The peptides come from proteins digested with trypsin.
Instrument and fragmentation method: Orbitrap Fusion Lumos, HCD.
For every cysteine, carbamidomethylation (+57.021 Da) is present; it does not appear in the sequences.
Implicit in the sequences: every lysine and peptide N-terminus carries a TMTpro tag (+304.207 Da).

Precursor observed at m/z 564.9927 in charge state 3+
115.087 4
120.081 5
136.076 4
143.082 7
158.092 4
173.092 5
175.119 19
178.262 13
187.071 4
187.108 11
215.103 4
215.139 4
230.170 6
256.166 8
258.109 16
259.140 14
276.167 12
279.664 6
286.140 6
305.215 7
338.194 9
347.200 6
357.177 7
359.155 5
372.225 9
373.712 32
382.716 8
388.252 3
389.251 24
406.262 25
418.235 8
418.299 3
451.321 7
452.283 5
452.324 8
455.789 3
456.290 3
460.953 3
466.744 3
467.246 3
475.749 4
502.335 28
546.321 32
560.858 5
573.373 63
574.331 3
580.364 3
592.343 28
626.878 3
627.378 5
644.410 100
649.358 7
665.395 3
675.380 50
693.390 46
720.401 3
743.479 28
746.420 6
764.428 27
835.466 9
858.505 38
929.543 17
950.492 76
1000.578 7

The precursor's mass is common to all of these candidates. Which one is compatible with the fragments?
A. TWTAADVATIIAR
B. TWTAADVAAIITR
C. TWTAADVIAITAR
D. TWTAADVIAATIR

Best fit: B
Compare the matched b and y ions: 13 for A, 16 for B, 13 for C and 13 for D.

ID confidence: 99%
Ion assignments: 644.41 is y6; 950.49 is b6; 573.37 is y5; 675.38 is b3-H2O; 693.39 is b3; 858.51 is y8; 592.34 is b2; 502.34 is y4; 743.48 is y7; 764.43 is b4; 406.26 is b1; 389.25 is y3; 175.12 is y1; 929.54 is y9; 258.11 is internal AAD; 259.14 is y2-NH3; 276.17 is y2; 187.11 is internal DV-CO; 372.23 is y3-NH3; 835.47 is b5; 256.17 is internal AAI; 357.18 is internal AADV; 1000.58 is y10; 305.22 is cleaved tag; 143.08 is internal AA; 286.14 is internal ADV; 746.42 is b4-H2O; 173.09 is internal TA; 359.16 is internal TAAD; 627.38 is y6-NH3; 215.10 is internal DV; 187.07 is internal AD; 115.09 is internal AA-CO; 215.14 is internal IT; 158.09 is y1-NH3; 574.33 is b2-H2O; 665.40 is a3